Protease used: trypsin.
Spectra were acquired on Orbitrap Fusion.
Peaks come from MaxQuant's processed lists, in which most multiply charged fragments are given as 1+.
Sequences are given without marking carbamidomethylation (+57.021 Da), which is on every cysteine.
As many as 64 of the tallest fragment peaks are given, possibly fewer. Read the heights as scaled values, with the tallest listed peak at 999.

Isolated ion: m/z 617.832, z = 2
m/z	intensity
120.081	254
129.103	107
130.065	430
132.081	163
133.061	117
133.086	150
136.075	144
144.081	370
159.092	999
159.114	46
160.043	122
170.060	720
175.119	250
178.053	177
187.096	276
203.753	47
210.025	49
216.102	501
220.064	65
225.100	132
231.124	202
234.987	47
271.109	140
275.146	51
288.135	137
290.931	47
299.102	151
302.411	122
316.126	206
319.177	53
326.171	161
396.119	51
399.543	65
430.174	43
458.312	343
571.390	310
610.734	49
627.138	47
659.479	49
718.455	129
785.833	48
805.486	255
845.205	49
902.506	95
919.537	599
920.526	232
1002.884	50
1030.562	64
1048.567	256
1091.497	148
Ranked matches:
#1 WENSFIGLLR	confident
Matched peaks: imm F 120.08, imm W 159.09, y(1) 175.12, a(2) 288.14, b(2) 316.13, b(3) 430.17, y(4) 458.31, y(5) 571.39, y(6) 718.46, y(7) 805.49, y(8)-17 902.51, y(8) 919.54, y(9)-18 1030.56, y(9) 1048.57